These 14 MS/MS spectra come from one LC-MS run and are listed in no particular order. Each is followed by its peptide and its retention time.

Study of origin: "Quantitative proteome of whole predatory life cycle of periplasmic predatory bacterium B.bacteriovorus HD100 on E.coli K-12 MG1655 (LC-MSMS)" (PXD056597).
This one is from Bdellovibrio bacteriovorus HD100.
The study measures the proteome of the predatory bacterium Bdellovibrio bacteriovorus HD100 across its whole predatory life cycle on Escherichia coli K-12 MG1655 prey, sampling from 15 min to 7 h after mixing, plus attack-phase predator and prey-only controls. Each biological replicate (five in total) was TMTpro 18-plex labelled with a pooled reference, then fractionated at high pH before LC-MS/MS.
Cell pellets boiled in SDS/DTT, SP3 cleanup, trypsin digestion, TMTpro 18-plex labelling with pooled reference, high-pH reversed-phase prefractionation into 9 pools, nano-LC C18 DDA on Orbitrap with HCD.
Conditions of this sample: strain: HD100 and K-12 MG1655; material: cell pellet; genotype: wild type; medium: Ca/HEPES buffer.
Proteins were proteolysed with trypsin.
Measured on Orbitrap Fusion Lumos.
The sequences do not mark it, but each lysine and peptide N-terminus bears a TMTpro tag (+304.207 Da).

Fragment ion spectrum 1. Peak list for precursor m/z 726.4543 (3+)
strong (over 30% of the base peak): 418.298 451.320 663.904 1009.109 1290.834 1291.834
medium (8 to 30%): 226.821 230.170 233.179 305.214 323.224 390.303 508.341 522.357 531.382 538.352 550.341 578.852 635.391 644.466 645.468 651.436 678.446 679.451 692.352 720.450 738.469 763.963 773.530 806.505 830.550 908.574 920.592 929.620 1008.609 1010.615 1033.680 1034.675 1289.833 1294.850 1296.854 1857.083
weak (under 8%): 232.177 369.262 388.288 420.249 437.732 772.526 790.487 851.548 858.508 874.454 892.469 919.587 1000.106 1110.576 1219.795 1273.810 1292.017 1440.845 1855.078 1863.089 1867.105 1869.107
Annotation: {"451.320": "y1 +K", "538.352": "y2 +S", "651.436": "y3 +I", "738.469": "y4 +S", "851.548": "y5 +L", "908.574": "y6 +G", "1440.845": "y12", "369.262": "b1++ +K", "550.341": "b5++", "578.852": "b6++ +G", "635.391": "b7++ +L", "663.904": "b8++ +G", "720.450": "b9++ +L", "763.963": "b10++ +S", "305.214": "tag ion"}
Top candidate: KFGGTGLGLSISK (prob. 99%)
RT: 71.9 min

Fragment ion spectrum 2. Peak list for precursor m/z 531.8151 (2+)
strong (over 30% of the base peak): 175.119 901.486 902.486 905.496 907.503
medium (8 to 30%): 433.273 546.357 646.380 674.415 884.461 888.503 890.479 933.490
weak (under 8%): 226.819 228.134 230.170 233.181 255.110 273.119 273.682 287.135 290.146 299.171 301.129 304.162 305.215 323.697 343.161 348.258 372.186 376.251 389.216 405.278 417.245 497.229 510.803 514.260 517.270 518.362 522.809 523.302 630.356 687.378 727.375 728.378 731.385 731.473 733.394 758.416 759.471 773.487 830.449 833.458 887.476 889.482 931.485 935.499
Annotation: {"175.119": "y1 +R", "290.146": "y2 +D", "389.216": "y3 +V", "517.270": "y4 +Q", "630.356": "y5 +I", "687.378": "y6 +G", "376.251": "b1 +A", "433.273": "b2 +G", "546.357": "b3 +I", "674.415": "b4 +Q", "773.487": "b5 +V", "888.503": "b6 +D", "273.119": "y2-NH3", "372.186": "y3-NH3", "348.258": "a1", "405.278": "a2", "518.362": "a3", "522.809": "parent-H2O++", "523.302": "parent-NH3++", "299.171": "GIQ internal", "343.161": "QVD internal", "305.215": "tag ion"}
Top candidate: AGIQVDR (prob. 99%)
RT: 39.2 min

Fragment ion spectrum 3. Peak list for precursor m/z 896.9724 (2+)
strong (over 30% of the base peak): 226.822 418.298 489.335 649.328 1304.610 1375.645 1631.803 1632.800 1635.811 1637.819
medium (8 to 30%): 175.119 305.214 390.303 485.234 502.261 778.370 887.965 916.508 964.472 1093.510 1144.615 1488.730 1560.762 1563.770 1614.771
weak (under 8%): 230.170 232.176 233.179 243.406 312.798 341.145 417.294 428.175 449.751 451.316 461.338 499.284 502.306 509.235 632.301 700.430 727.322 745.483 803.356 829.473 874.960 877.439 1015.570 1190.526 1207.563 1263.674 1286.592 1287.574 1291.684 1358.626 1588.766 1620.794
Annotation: {"175.119": "y1 +R", "502.261": "y4 +PTE", "649.328": "y5 +F", "778.370": "y6 +E", "877.439": "y7 +V", "964.472": "y8 +S", "1093.510": "y9 +E", "1207.563": "y10 +N", "1304.610": "y11 +P", "1375.645": "y12 +A", "418.298": "b1 +L", "489.335": "b2 +A", "700.430": "b4 +PN", "829.473": "b5 +E", "916.508": "b6 +S", "1015.570": "b7 +V", "1144.615": "b8 +E", "1291.684": "b9 +F", "485.234": "y4-NH3", "632.301": "y5-NH3", "1190.526": "y10-NH3", "1286.592": "y11-H2O", "1287.574": "y11-NH3", "1358.626": "y12-NH3", "390.303": "a1", "461.338": "a2", "887.965": "parent-H2O++", "341.145": "PNE internal", "428.175": "PNES internal", "305.214": "tag ion"}
Top candidate: LAPNESVEFPTER (prob. 99%)
RT: 64.0 min

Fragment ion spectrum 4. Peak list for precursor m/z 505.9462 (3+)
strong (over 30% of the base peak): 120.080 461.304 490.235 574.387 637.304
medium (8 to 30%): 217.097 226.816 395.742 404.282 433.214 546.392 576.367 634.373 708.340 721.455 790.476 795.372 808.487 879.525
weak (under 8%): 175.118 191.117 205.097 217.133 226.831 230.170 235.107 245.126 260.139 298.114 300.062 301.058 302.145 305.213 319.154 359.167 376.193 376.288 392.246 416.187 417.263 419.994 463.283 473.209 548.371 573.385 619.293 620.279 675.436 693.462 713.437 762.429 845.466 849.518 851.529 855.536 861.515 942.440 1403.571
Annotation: {"175.118": "y1 +R", "376.193": "y4 +GGS", "433.214": "y5 +G", "490.235": "y6 +G", "637.304": "y7 +F", "319.154": "y7++", "708.340": "y8 +A", "795.372": "y9 +S", "942.440": "y10 +F", "404.282": "b1 +V", "461.304": "b2 +G", "574.387": "b3 +L", "721.455": "b4 +F", "808.487": "b5 +S", "879.525": "b6 +A", "245.126": "y2-NH3", "302.145": "y3-NH3", "359.167": "y4-NH3", "416.187": "y5-NH3", "473.209": "y6-NH3", "619.293": "y7-H2O", "620.279": "y7-NH3", "790.476": "b5-H2O", "861.515": "b6-H2O", "376.288": "a1", "546.392": "a3", "693.462": "a4", "851.529": "a6", "205.097": "FG internal", "217.097": "FS-H2O internal", "235.107": "FS internal", "120.080": "F immonium", "305.213": "tag ion"}
Top candidate: VGLFSAFGGGGSR (prob. 99%)
RT: 81.4 min

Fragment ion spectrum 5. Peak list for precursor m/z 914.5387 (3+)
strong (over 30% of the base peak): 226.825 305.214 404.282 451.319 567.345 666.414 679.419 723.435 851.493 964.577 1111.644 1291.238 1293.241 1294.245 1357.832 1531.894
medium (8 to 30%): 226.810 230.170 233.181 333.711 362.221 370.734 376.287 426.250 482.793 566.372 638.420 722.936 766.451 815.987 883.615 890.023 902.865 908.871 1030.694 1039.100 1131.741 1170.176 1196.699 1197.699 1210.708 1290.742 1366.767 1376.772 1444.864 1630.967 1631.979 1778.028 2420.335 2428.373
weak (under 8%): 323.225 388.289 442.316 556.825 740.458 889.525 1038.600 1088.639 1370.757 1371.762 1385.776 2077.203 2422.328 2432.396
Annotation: {"451.319": "y1 +K", "883.615": "y2 +K", "442.316": "y2++", "1030.694": "y3 +F", "1131.741": "y4 +T", "566.372": "y4++", "1357.832": "y6 +PE", "679.419": "y6++", "1444.864": "y7 +S", "722.936": "y7++", "1531.894": "y8 +S", "766.451": "y8++", "1630.967": "y9 +V", "815.987": "y9++", "1778.028": "y10 +F", "889.525": "y10++", "1038.600": "y13++ +GQL", "404.282": "b1 +V", "567.345": "b2 +Y", "666.414": "b3 +V", "723.435": "b4 +G", "851.493": "b5 +Q", "964.577": "b6 +L", "1111.644": "b7 +F", "1210.708": "b8 +V", "1366.767": "b10-H2O", "376.287": "a1", "638.420": "a3", "908.871": "parent-NH3+++", "305.214": "tag ion", "890.023": "y10++ 13C", "1039.100": "y13++ 13C", "1631.979": "y9 13C"}
Top candidate: VYVGQLFVSSPETFKK (prob. 99%)
RT: 83.6 min

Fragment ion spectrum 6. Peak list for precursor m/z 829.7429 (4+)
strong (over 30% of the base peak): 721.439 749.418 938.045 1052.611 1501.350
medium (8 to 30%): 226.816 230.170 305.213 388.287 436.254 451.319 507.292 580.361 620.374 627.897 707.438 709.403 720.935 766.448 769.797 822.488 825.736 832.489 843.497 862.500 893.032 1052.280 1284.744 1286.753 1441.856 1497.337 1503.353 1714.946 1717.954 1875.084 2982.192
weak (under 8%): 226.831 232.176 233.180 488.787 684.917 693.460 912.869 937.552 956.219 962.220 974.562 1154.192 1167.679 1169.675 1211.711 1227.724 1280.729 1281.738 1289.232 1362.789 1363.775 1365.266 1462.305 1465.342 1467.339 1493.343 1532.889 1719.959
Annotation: {"451.319": "y1 +K", "580.361": "y2 +E", "709.403": "y3 +E", "822.488": "y4 +L", "627.897": "y5++ +K", "684.917": "y6++ +N", "766.448": "y7++ +Y", "1875.084": "y10 +PFV", "938.045": "y10++", "1154.192": "y11++ +K", "769.797": "y11+++", "1227.724": "y12++ +F", "436.254": "b1 +M", "507.292": "b2 +A", "620.374": "b3 +L", "749.418": "b4 +E", "862.500": "b5 +L", "1441.856": "b7 +FK", "721.439": "b7++", "843.497": "b9++ +PF", "893.032": "b10++ +V", "974.562": "b11++ +Y", "912.869": "b15+++", "693.460": "LFK internal", "305.213": "tag ion"}
Top candidate: MALELFKPFVYNKLEEK (prob. 99%)
RT: 89.8 min

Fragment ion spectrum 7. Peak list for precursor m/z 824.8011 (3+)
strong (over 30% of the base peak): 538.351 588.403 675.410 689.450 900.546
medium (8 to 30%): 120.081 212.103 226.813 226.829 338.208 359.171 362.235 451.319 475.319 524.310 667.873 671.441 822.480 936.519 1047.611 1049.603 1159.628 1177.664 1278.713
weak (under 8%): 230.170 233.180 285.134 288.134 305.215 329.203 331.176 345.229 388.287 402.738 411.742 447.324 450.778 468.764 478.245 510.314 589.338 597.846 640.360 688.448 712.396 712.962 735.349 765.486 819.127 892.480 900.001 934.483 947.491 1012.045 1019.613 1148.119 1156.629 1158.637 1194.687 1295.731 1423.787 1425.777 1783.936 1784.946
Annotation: {"451.319": "y1 +K", "538.351": "y2 +S", "675.410": "y3 +H", "338.208": "y3++", "822.480": "y4 +F", "411.742": "y4++", "936.519": "y5 +N", "468.764": "y5++", "1049.603": "y6 +L", "1177.664": "y8 +GA", "589.338": "y8++", "1278.713": "y9 +T", "1425.777": "y10 +F", "1783.936": "y13 +PNF", "892.480": "y13++", "362.235": "b1 +G", "475.319": "b2 +I", "588.403": "b3 +L", "689.450": "b4 +T", "900.546": "b6 +PN", "1047.611": "b7 +F", "1194.687": "b8 +F", "1295.731": "b9 +T", "1423.787": "b11 +GA", "329.203": "y3-H2O++", "402.738": "y4-H2O++", "934.483": "y14-NH3++", "671.441": "b4-H2O", "447.324": "a2", "1019.613": "a7", "819.127": "parent-NH3+++", "212.103": "PN internal", "285.134": "FH internal", "359.171": "PNF internal", "120.081": "F immonium", "305.215": "tag ion", "1784.946": "y13 13C"}
Top candidate: GILTPNFFTGALNFHSK (prob. 99%)
RT: 88.4 min

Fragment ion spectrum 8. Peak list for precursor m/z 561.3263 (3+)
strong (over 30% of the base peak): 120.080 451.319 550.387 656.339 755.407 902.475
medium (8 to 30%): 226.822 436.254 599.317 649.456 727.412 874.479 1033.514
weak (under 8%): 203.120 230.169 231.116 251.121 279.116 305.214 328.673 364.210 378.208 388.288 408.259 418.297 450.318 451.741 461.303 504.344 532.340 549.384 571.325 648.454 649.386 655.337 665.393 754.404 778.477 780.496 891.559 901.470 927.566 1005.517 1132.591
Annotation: {"451.319": "y1 +K", "550.387": "y2 +V", "649.456": "y3 +V", "780.496": "y4 +M", "927.566": "y5 +F", "436.254": "b1 +M", "599.317": "b2 +Y", "656.339": "b3 +G", "755.407": "b4 +V", "902.475": "b5 +F", "1033.514": "b6 +M", "1132.591": "b7 +V", "408.259": "a1", "571.325": "a2", "727.412": "a4", "874.479": "a5", "1005.517": "a6", "203.120": "MV-CO internal", "231.116": "MV internal", "251.121": "FM-CO internal", "279.116": "FM internal", "120.080": "F immonium", "305.214": "tag ion"}
Top candidate: MYGVFMVVK (prob. 99%)
RT: 87.2 min

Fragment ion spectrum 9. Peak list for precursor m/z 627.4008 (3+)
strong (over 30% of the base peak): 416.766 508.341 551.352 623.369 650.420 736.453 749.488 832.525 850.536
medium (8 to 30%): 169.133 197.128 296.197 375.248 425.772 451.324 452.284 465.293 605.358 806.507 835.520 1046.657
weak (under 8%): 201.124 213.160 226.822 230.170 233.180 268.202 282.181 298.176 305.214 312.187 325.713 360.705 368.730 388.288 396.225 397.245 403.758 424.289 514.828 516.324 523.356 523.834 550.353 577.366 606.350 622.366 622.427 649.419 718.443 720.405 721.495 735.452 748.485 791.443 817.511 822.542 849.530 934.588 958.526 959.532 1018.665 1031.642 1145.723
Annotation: {"451.324": "y1 +K", "508.341": "y2 +G", "452.284": "b1 +F", "551.352": "b2 +V", "650.420": "b3 +V", "749.488": "b4 +V", "850.536": "b5 +T", "1046.657": "b7 +PV", "1145.723": "b8 +V", "605.358": "y3-NH3", "718.443": "y4-NH3", "817.511": "y5-NH3", "832.525": "b5-H2O", "424.289": "a1", "523.356": "a2", "622.427": "a3", "721.495": "a4", "822.542": "a5", "1018.665": "a7", "169.133": "PV-CO internal", "197.128": "PV internal", "201.124": "VT internal", "213.160": "VL internal", "296.197": "PVV internal", "298.176": "VTP internal", "397.245": "VVTP internal", "305.214": "tag ion"}
Top candidate: FVVVTPVVLNGK (prob. 99%)
RT: 86.0 min

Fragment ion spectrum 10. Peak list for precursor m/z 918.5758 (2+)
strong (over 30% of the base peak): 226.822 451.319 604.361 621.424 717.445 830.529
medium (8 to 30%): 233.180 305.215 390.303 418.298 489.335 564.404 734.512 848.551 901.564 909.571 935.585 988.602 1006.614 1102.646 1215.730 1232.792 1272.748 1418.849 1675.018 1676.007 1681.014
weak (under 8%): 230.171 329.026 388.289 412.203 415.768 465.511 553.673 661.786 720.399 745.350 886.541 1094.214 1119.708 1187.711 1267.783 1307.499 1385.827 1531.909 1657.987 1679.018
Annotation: {"451.319": "y1 +K", "564.404": "y2 +I", "621.424": "y3 +G", "734.512": "y4 +L", "848.551": "y5 +N", "935.585": "y6 +S", "1006.614": "y7 +A", "1119.708": "y8 +I", "1232.792": "y9 +L", "1418.849": "y11 +AD", "418.298": "b1 +I", "489.335": "b2 +A", "604.361": "b3 +D", "717.445": "b4 +L", "830.529": "b5 +I", "901.564": "b6 +A", "988.602": "b7 +S", "1102.646": "b8 +N", "1215.730": "b9 +L", "1272.748": "b10 +G", "1385.827": "b11 +I", "390.303": "a1", "909.571": "parent-H2O++", "305.215": "tag ion"}
Top candidate: IADLIASNLGIK (prob. 99%)
RT: 92.1 min

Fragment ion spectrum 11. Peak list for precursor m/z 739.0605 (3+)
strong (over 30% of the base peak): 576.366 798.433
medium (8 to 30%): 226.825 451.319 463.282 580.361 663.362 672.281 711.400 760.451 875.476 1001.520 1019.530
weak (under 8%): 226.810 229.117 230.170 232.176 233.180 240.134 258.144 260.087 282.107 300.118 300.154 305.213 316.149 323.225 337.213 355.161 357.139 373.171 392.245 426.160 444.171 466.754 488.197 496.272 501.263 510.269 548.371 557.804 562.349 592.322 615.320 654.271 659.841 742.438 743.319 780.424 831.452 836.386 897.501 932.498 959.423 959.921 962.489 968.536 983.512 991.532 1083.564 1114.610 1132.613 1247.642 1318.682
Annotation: {"451.319": "y1 +K", "580.361": "y2 +E", "711.400": "y3 +M", "798.433": "y4 +S", "897.501": "y5 +V", "968.536": "y6 +A", "1083.564": "y7 +D", "392.245": "b1 +S", "463.282": "b2 +A", "576.366": "b3 +L", "760.451": "b5 +PS", "875.476": "b6 +D", "932.498": "b7 +G", "1019.530": "b8 +S", "1132.613": "b9 +I", "1247.642": "b10 +D", "1318.682": "b11 +A", "562.349": "y2-H2O", "780.424": "y4-H2O", "742.438": "b5-H2O", "1001.520": "b8-H2O", "1114.610": "b9-H2O", "548.371": "a3", "991.532": "a8", "229.117": "ID internal", "240.134": "GSI-H2O internal", "258.144": "GSI internal", "260.087": "SDG internal", "282.107": "PSD-H2O internal", "300.118": "PSD internal", "300.154": "IDA internal", "316.149": "SID internal", "357.139": "PSDG internal", "373.171": "DGSI internal", "444.171": "PSDGS internal", "305.213": "tag ion"}
Top candidate: SALPSDGSIDAVSMEK (prob. 99%)
RT: 67.2 min

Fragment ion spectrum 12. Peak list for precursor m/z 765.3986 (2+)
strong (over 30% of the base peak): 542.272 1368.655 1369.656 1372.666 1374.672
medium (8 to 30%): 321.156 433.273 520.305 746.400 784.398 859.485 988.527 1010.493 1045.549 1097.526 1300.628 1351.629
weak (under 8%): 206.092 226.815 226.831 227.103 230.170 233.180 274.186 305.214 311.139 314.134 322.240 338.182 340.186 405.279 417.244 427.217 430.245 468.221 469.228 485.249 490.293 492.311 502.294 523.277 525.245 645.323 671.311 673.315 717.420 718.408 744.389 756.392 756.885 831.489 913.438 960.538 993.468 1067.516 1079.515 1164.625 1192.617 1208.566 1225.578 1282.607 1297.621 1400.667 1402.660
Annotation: {"338.182": "y2 +YR", "485.249": "y3 +F", "542.272": "y4 +G", "671.311": "y5 +E", "784.398": "y6 +I", "913.438": "y7 +E", "1010.493": "y8 +P", "1097.526": "y9 +S", "433.273": "b1 +Q", "520.305": "b2 +S", "746.400": "b4 +PE", "859.485": "b5 +I", "988.527": "b6 +E", "1045.549": "b7 +G", "1192.617": "b8 +F", "321.156": "y2-NH3", "468.221": "y3-NH3", "525.245": "y4-NH3", "993.468": "y8-NH3", "1079.515": "y9-H2O", "502.294": "b2-H2O", "405.279": "a1", "492.311": "a2", "718.408": "a4", "831.489": "a5", "960.538": "a6", "1164.625": "a8", "756.392": "parent-H2O++", "756.885": "parent-NH3++", "314.134": "SPE internal", "340.186": "PEI internal", "427.217": "SPEI internal", "469.228": "PEIE internal", "673.315": "PEIEGF internal", "305.214": "tag ion"}
Top candidate: QSPEIEGFYR (prob. 99%)
RT: 59.1 min

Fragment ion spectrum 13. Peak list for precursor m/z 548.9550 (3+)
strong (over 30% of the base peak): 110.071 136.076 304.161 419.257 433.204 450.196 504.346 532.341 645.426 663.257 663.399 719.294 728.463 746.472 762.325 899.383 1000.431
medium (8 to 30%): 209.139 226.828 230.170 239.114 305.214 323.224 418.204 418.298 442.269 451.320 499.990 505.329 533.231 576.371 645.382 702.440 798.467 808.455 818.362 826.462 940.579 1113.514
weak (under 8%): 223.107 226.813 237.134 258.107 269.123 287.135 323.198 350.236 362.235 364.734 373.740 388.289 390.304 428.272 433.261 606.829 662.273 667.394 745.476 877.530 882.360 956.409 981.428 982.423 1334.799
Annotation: {"304.161": "y2 +ER", "433.204": "y3 +E", "663.257": "y5 +DD", "762.325": "y6 +V", "899.383": "y7 +H", "450.196": "y7++", "1000.431": "y8 +T", "1113.514": "y9 +L", "362.235": "b1 +G", "419.257": "b2 +G", "532.341": "b3 +I", "645.426": "b4 +L", "746.472": "b5 +T", "442.269": "b6++ +H", "606.829": "b9++ +VDD", "287.135": "y2-NH3", "882.360": "y7-NH3", "982.423": "y8-H2O", "728.463": "b5-H2O", "433.261": "b6-H2O++", "504.346": "a3", "209.139": "HV-CO internal", "237.134": "HV internal", "239.114": "TH internal", "110.071": "H immonium", "305.214": "tag ion"}
Top candidate: GGILTHVDDEER (prob. 99%)
Probable second peptide in the scan: LSASYVGEDNER (3+), giving y3 418.204, b2 505.329, y4 533.231, b3 576.371, y5 662.273, b4 663.399, y6 719.294, y7 818.362, b5 826.462, y8 981.428
RT: 49.5 min

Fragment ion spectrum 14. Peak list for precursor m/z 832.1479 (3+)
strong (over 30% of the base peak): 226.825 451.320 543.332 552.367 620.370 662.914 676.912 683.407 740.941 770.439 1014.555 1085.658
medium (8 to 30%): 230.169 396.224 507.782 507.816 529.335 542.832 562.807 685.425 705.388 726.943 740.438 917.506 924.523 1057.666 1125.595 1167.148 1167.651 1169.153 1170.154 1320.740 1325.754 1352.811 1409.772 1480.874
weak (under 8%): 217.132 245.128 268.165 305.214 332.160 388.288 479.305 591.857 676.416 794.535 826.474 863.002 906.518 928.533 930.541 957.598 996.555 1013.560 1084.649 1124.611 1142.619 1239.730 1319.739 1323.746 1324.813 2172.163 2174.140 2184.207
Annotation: {"451.320": "y1 +K", "552.367": "y2 +T", "683.407": "y3 +M", "770.439": "y4 +S", "917.506": "y5 +F", "1014.555": "y6 +P", "507.782": "y6++", "1142.619": "y7 +Q", "1409.772": "y10 +PGL", "705.388": "y10++", "794.535": "b2 +GK", "957.598": "b3 +Y", "479.305": "b3++", "507.816": "b4++ +G", "1085.658": "b5 +A", "543.332": "b5++", "591.857": "b6++ +P", "1239.730": "b7 +G", "620.370": "b7++", "1352.811": "b8 +L", "676.912": "b8++", "1480.874": "b9 +Q", "740.941": "b9++", "863.002": "b11++ +PF", "906.518": "b12++ +S", "996.555": "y6-H2O", "1124.611": "y7-H2O", "1125.595": "y7-NH3", "562.807": "y7-H2O++", "1013.560": "b14-H2O++", "1057.666": "a5", "1324.813": "a8", "826.474": "parent-NH3+++", "217.132": "PF-CO internal", "245.128": "PF internal", "268.165": "PGL internal", "332.160": "PFS internal", "396.224": "PGLQ internal", "305.214": "tag ion"}
Top candidate: GKYGAPGLQPFSMTK (prob. 99%)
RT: 71.3 min